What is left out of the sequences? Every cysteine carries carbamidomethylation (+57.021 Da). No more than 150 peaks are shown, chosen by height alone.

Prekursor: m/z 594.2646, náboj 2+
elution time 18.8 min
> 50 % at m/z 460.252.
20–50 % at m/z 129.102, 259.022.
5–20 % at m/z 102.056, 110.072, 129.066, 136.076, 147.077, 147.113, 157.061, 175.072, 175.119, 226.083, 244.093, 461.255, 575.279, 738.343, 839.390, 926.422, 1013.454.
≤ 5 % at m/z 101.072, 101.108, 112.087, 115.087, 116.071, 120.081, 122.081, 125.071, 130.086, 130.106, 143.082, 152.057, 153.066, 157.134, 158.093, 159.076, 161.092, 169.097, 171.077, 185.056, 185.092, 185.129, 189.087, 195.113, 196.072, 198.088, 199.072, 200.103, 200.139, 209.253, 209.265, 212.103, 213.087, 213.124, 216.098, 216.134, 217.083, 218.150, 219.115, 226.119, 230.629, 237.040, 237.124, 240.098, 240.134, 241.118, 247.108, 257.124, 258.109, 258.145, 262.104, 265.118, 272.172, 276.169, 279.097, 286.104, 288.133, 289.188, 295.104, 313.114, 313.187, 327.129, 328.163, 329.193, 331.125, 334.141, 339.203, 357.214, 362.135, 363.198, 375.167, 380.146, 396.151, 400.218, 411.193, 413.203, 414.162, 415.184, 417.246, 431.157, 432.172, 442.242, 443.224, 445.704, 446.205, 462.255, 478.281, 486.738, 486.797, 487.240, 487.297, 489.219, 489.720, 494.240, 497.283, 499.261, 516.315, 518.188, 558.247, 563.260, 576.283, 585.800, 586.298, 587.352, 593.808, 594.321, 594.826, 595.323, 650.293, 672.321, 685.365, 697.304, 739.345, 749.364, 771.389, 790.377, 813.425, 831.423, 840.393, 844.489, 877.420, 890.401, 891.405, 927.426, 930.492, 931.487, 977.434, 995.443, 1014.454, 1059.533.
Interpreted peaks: 175.119 y1+ +R | 276.169 y2+ +T | 363.198 y3+ +S | 460.252 y4+ +P | 575.279 y5+ +D | 738.343 y6+ +Y | 839.390 y7+ +T | 926.422 y8+ +S | 1013.454 y9+ +S | 175.072 b2+ +SS | 262.104 b3+ +S | 158.093 y1-NH3+ | 442.242 y4-H2O+ | 443.224 y4-NH3+ | 558.247 y5-NH3+ | 411.193 y7-H2O++ | 995.443 y9-H2O+ | 157.061 b2-H2O+ | 244.093 b3-H2O+ | 331.125 b4-H2O+ | 432.172 b5-H2O+ | 147.077 a2+ | 161.092 internal ST-CO | 171.077 internal ST-H2O | 185.092 internal PS | 189.087 internal ST | 213.087 internal DP | 237.124 internal TY-CO | 247.108 internal TY-H2O | 265.118 internal TY | 279.097 internal YD | 362.135 internal TYD-H2O | 380.146 internal TYD | 112.087 Imm-R-NH3 | 136.076 Imm-Y | 461.255 y4+ iso1 | 462.255 y4+ iso2 | 576.283 y5+ iso1 | 739.345 y6+ iso1 | 840.393 y7+ iso1 | 927.426 y8+ iso1 | 1014.454 y9+ iso1
Best match: SSSSTYDPSTR (99%)
Formula: C47H74N14O22
Error: +3.7 ppm
Cleavages seen: 9 of 10
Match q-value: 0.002

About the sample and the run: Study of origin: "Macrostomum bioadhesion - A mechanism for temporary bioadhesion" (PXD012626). Source species: Macrostomum lignano. Sample details: strain: DV1. The protein sample was treated with trypsin for digestion. Instrument: Q Exactive; fragmentation: HCD.